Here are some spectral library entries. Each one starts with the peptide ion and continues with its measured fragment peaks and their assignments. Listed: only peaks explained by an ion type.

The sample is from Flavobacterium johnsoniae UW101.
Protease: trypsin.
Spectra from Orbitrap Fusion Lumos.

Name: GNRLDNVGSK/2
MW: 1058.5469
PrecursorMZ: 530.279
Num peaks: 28
129.101 777 y1-H2O
130.085 368 y1-NH3
147.112 704 y1
172.071 47 b2
186.123 283 int(NV-CO)
214.117 106 int(NV)
216.133 142 y2-H2O
234.144 490 y2
273.155 134 y3-H2O
291.165 811 y3
328.172 178 b3
335.666 58 b6²⁺
390.234 139 y4
504.276 253 y5
521.274 348 parent-H2O²⁺
556.282 628 b5
619.302 174 y6
653.299 95 b6-NH3
670.324 732 b6
732.384 171 y7
741.397 571 a7
769.393 457 b7
798.417 154 a8
826.413 999 b8
871.456 71 y8-NH3
885.449 384 a9
895.434 231 b9-H2O
913.444 488 b9
Confidence in the match: 99%

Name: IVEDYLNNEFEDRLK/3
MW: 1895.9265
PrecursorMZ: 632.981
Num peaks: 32
185.164 999 a2
213.159 297 b2
228.134 72 int(LN)
245.076 258 int(ED)
260.197 69 y2
277.155 58 int(YL)
344.145 75 int(VED)
390.129 66 int(EDY-H2O)
408.139 156 int(EDY)
416.299 143 y3
531.323 118 y4
582.787 76 y9²⁺
630.812 60 y10-NH3²⁺
639.325 113 y10²⁺
639.827 127 y10²⁺ M+1
660.367 81 y5
720.856 108 y11²⁺
721.363 122 y11²⁺ M+1
769.859 79 y12-NH3²⁺
778.373 114 y12²⁺
807.434 414 y6
833.881 80 y13-H2O²⁺
834.385 228 y13-NH3²⁺
842.893 216 y13²⁺
892.427 68 y14²⁺
892.932 105 y14²⁺ M+1
936.472 118 y7
1050.518 222 y8
1147.539 169 y9-NH3
1164.562 544 y9
1260.613 89 y10-NH3
1277.648 232 y10
Confidence in the match: 99%

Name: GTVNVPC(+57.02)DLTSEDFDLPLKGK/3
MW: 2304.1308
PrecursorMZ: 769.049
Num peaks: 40
159.076 89 b2
183.149 88 int(LP-CO)
186.123 347 y2-H2O
201.123 103 int(TV)
204.134 292 y2
211.143 127 int(LP)
214.118 477 int(VN)
230.095 215 int(PC(+57.02)-CO)
240.134 475 b3-H2O
242.186 62 int(LK)
258.090 269 int(PC(+57.02))
258.145 52 b3
276.064 79 int(C(+57.02)D)
332.109 78 int(SED)
332.229 258 y3
339.239 352 int(PLK)
354.177 262 b4-H2O
355.162 62 b4-NH3
372.187 183 b4
373.117 880 int(PC(+57.02)D)
389.148 111 int(C(+57.02)DL)
445.310 59 y4
453.244 91 b5-H2O
454.230 113 b5-NH3
471.256 148 b5
486.201 325 int(PC(+57.02)DL)
542.365 999 y5
587.250 113 int(PC(+57.02)DLT)
655.450 226 y6
869.421 116 y15²⁺
908.946 149 y16-H2O²⁺
917.544 203 y8
917.947 734 y16²⁺
1032.572 143 y9
1161.612 138 y10
1248.645 383 y11
1349.690 338 y12
1462.768 147 y13
1577.801 189 y14
1737.825 76 y15
Confidence in the match: 99%

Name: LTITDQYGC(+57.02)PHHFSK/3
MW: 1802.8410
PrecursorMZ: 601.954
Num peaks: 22
147.113 405 y1
187.144 999 a2
197.128 493 b2-H2O
215.139 656 b2
234.145 276 y2
244.093 234 int(DQ)
345.141 392 int(TDQ)
381.215 364 y3
518.272 299 y4
621.780 168 y10-H2O²⁺
622.272 390 y10-NH3²⁺
655.333 170 y5
688.297 146 y11²⁺
688.798 167 y11²⁺ M+1
738.823 464 y12²⁺
739.322 548 y12²⁺ M+1
752.384 755 y6
795.366 177 y13²⁺
969.438 753 y8
1132.500 389 y9
1133.505 491 y9 M+1
1243.541 186 y10-NH3
Confidence in the match: 99%

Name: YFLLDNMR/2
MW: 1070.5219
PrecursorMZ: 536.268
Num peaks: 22
120.080 199 F immonium
136.075 634 Y immonium
175.119 63 y1
199.180 116 int(LL-CO)
227.175 92 int(LL)
230.077 14 int(DN)
233.165 39 int(FL-CO)
261.159 29 int(FL)
283.144 771 a2
289.132 16 y2-NH3
306.159 17 y2
311.139 278 b2
343.161 23 int(LDN)
403.176 26 y3-NH3
420.203 246 y3
424.223 24 b3
518.201 21 y4-NH3
631.289 20 y5-NH3
648.313 549 y5
744.374 19 y6-NH3
761.397 999 y6
908.464 247 y7
Confidence in the match: 99%